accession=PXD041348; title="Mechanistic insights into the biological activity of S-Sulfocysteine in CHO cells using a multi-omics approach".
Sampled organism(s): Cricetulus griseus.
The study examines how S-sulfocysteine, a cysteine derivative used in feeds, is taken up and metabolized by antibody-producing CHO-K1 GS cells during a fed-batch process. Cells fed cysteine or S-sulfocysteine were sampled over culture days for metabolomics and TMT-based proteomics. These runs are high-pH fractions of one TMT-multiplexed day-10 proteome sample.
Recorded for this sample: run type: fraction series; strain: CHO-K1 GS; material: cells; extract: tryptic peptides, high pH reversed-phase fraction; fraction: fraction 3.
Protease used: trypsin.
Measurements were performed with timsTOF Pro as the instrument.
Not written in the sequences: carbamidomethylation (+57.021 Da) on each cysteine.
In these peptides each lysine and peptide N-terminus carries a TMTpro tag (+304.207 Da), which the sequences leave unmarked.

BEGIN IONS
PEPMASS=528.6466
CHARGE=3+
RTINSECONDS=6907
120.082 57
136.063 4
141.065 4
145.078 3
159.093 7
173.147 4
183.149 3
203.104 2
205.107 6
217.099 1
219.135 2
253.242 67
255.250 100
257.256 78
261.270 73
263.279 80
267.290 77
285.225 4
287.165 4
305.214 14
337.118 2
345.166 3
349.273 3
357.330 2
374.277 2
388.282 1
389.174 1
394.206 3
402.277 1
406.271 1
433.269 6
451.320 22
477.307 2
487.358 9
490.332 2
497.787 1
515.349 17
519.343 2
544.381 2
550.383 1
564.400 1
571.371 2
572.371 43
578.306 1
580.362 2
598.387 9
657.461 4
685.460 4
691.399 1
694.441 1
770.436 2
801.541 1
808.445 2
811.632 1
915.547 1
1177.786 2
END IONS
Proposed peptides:
1) PIGLEGDFK | near certain, 99%
Modifications: only the fixed ones; Calculated mass: 1582.9216 Da; Precursor error: -2.3 ppm; Matched intensity: 24%; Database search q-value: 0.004; From protein: Elongation factor G, mitochondrial (Gfm1, G3I518); Residues: 205-213; Species: Cricetulus griseus
Annotated peaks:
imm(F): 120.08
intact tag: 305.21
y1: 451.32
a2: 487.36
b2: 515.35
a3: 544.38
b3: 572.37
y2: 598.39
a4: 657.46
b4: 685.46
y4: 770.44